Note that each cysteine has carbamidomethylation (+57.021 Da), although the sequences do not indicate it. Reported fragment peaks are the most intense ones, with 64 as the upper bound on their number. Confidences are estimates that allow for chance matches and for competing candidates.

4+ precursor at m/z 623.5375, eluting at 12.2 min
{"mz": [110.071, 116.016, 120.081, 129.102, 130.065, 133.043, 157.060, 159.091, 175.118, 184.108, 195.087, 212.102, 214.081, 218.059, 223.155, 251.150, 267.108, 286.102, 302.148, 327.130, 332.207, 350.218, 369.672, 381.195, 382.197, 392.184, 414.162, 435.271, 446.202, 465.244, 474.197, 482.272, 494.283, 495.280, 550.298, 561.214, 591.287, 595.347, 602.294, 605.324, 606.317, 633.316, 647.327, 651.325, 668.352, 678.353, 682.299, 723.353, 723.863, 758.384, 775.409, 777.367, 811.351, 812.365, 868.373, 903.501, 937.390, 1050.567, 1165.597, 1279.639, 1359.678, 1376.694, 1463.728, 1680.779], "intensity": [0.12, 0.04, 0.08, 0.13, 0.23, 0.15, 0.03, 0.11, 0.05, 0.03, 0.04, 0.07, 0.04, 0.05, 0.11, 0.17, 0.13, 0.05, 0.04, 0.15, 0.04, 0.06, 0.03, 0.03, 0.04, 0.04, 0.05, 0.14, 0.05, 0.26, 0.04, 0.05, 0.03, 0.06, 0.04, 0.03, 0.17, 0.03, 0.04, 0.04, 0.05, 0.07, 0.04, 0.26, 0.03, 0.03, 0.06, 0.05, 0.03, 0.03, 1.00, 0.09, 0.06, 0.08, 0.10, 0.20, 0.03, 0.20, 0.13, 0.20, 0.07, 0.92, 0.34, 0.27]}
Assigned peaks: 175.118 [y1+], 435.271 [y3+], 550.298 [y4+], 678.353 [y5+], 775.409 [y6+], 903.501 [y7+], 1050.567 [y8+], 1165.597 [y9+], 1279.639 [y10+], 1376.694 [y11+], 1463.728 [y12+], 1680.779 [y14+], 251.150 [b2+], 350.218 [b3+], 465.244 [b4+], 651.325 [b5+], 811.351 [b6+], 868.373 [b7+], 758.384 [y6-NH3+], 1359.678 [y11-NH3+], 723.353 [y12-H2O++], 332.207 [b3-H2O+], 633.316 [b5-H2O+], 223.155 [a2+], 184.108 [PN-CO internal], 212.102 [PN internal], 218.059 [CG internal], 327.130 [PND internal], 414.162 [SPND internal], 474.197 [PNDF internal], 561.214 [VDWC internal], 602.294 [PNDFK internal], 110.071 [Imm-H], 120.081 [Imm-F], 133.043 [Imm-C(cam)], 159.091 [Imm-W]
Putative IDs: {"HIVDWCGCSPNDFKPQDFLR": "99%"}
PTMs: only the fixed ones; Formula: C110H159N31O32S2; Mass error: +0.0 ppm; Matched intensity: 77%; Bonds covered: 17 of 19; Precursor neutral mass: 2490.121 Da

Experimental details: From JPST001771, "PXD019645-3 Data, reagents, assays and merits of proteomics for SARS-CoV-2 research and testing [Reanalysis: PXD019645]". Sample conditions: material: cells. Digestion protease: trypsin. Source instrument: Orbitrap Fusion Lumos.